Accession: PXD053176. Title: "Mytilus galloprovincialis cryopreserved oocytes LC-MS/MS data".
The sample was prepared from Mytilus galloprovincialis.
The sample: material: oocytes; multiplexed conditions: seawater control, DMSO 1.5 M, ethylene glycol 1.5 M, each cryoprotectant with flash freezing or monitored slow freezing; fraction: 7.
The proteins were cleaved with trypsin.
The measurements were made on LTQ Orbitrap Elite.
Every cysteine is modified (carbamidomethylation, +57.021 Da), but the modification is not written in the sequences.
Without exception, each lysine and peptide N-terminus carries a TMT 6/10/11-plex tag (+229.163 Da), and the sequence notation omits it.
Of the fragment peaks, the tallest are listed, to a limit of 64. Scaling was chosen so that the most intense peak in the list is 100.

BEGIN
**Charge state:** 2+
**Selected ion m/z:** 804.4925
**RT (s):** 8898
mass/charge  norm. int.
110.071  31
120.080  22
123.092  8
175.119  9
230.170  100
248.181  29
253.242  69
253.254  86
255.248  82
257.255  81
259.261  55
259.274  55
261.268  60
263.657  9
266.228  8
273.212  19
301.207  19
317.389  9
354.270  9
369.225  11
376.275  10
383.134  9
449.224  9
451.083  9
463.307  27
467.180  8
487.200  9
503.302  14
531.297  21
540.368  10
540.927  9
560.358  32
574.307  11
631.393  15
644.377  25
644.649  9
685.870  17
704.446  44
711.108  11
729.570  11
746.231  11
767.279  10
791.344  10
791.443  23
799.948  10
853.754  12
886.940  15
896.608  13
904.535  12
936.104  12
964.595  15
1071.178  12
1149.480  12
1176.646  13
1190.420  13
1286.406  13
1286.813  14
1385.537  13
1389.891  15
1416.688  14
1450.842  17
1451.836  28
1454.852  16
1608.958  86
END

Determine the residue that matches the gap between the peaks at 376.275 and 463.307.
Subtraction gives 87.032, which matches the residue mass of serine (S) (87.032).

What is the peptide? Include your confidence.
ATELFIGAISK
Assignment confidence: high

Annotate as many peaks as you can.
230.170: whole tag, 704.446: y5+, 463.307: y2+, 644.377: b4+, 791.443: b5+, 120.080: imm(F), 531.297: b3+, 301.207: b1+, 273.212: a1+, 964.595: y7+, 503.302: a3+, 904.535: b6+, 376.275: y1+

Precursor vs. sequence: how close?
m/z (calc) = 804.4923; error = +0.3 ppm.

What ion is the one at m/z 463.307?
The annotation at m/z 463.307 is y2+, which stands for the last 2 residues (SK), charge 1+.

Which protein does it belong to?
DNA polymerase epsilon subunit 4 (MGAL_10B018163, A0A8B6H462), residues 130 to 140.